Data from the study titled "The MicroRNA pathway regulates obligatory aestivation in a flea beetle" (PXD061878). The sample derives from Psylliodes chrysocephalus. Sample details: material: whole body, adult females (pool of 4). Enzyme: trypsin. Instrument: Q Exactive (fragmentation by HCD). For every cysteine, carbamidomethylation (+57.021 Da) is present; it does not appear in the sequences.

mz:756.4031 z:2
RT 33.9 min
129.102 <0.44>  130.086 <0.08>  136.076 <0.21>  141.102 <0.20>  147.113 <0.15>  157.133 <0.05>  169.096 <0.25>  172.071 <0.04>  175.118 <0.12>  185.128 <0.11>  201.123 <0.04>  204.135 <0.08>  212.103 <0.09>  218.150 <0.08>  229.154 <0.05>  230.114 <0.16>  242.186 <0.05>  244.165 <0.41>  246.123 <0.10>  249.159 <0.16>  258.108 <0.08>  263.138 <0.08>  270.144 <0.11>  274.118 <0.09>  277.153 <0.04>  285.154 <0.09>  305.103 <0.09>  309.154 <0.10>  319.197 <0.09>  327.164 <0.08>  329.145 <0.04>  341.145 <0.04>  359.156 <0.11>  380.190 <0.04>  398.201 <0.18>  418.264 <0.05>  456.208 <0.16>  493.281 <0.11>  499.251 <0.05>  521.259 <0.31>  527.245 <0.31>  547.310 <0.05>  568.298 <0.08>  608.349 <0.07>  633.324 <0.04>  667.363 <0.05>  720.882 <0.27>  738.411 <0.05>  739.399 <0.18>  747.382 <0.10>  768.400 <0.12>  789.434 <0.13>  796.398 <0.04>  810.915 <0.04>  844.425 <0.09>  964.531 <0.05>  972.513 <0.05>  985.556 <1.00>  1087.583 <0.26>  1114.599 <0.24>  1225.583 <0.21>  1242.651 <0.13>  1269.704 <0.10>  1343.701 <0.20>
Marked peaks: 985.556 is y9+, 129.102 is y1-H2O+, 527.245 is b5+, 720.882 is y13++, 169.096 is b2+, 1114.599 is y10+, 141.102 is a2+, 1343.701 is y12+, 398.201 is b4+, 230.114 is int TQ, 456.208 is int PTQE, 147.113 is y1+, 789.434 is y7+, 1242.651 is y11+, 359.156 is int TQE, 493.281 is y9++, 270.144 is b3+, 309.154 is int PTQ-H2O, 212.103 is int TQ-H2O, 319.197 is y3+, 258.108 is int QE, 218.150 is y2+, 130.086 is y1-NH3+, 568.298 is int PVIEE, 327.164 is int PTQ, 499.251 is a5+, 667.363 is int PVIEEV, 547.310 is y5+, 418.264 is y4+, 380.190 is b4-H2O+, 341.145 is int TQE-H2O, 201.123 is y2-NH3+
Candidates, best first:
#1 APTQEPVIEEVTAK | 0.99
Modifications: none
Monoisotopic mass: 1510.7879 Da
Mass error: +2.5 ppm
Cleavages seen: 11 of 13
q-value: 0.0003
Protein's organism: Psylliodes chrysocephalus
Observed mass: 1510.792 Da
Stretches of unproven order: P6-V7, I8-E9